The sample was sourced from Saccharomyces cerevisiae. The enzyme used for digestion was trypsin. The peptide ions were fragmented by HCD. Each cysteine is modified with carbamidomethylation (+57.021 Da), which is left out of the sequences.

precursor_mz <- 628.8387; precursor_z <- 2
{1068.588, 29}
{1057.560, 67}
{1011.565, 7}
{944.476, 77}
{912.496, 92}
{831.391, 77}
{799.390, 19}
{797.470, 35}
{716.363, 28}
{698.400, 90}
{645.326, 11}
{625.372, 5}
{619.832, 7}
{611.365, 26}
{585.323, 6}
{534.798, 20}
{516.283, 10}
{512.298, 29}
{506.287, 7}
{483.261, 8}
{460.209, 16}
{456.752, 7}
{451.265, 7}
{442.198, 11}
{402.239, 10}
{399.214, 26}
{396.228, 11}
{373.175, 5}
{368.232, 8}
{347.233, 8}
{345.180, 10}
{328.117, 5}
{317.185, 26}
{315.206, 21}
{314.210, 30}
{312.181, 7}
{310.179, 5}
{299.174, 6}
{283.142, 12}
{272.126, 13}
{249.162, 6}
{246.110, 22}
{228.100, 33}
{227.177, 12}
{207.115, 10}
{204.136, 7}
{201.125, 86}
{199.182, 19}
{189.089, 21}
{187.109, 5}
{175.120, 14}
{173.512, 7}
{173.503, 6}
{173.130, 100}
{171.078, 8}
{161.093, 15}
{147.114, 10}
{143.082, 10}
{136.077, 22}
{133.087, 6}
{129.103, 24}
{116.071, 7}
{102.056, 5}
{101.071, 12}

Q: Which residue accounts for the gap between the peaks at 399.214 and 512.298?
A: The gap amounts to 113.084; the matching residue is leucine or isoleucine (L/I) at residue mass 113.084.

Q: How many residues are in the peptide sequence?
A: It has 12 residues.

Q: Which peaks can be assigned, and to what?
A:
912.496: y8
698.400: y6
797.470: y7
228.100: b3-H2O
512.298: y4
1068.588: y10
611.365: y5
317.185: a4
399.214: y3
246.110: b3
189.089: b2
534.798: y10++
460.209: b5
161.093: a2
175.120: y1
272.126: GVD internal
442.198: b5-H2O
345.180: b4
171.078: b2-H2O
1011.565: y9
619.832: precursor-H2O++
456.752: y8++
506.287: y9++
312.181: y2
585.323: y11++
373.175: TGVD internal

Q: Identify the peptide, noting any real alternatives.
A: STGVDVSVISHR (99%)

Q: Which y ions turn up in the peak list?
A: y1, y2, y3, y4, y5, y6, y7, y8, y9, y10 and y11.